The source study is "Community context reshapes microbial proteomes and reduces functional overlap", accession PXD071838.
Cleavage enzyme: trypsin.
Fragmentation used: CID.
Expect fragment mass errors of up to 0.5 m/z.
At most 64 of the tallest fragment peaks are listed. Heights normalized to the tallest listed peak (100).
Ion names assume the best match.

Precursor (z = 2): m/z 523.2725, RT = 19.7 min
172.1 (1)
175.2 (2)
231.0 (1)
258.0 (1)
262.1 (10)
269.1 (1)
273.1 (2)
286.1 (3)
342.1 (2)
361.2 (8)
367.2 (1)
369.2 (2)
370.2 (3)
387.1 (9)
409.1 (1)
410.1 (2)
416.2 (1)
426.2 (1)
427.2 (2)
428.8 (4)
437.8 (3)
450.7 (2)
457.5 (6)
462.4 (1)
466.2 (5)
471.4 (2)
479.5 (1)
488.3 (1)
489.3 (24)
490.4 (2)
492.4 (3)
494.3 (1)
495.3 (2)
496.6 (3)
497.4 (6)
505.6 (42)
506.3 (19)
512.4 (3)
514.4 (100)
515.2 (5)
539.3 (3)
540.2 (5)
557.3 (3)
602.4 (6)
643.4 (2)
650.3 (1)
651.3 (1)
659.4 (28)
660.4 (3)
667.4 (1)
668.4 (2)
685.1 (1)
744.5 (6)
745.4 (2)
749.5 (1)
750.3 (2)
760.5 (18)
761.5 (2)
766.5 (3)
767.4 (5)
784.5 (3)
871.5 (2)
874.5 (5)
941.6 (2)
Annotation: y2 +SR at 262.1; y3 +V at 361.2; y4 +Q at 489.3; y5 +I at 602.4; y6 +G at 659.4; y7 +T at 760.5; y8 +N at 874.5; y8²⁺ at 437.8; b3 +NGN at 286.1; b4 +T at 387.1; b6 +GI at 557.3; b8 +QV at 784.5; b4-NH3 at 370.2; b5-NH3 at 427.2; b6-H2O at 539.3; b6-NH3 at 540.2; b7-NH3 at 668.4; b8-H2O at 766.5; b8-NH3 at 767.4; parent-H2O²⁺ at 514.4; y4 isotope at 490.4; y6 isotope at 660.4; y7 isotope at 761.5
ID: NGNTGIQVSR, probability 0.99
Mods: none; Mass error: -0.7 ppm; Bond coverage: 7 of 9; Source protein: Putative cell wall binding repeat-containing protein (SAMN02745229_04032, A0A1M6G673); Position in protein: 1549-1558; Species: Butyrivibrio fibrisolvens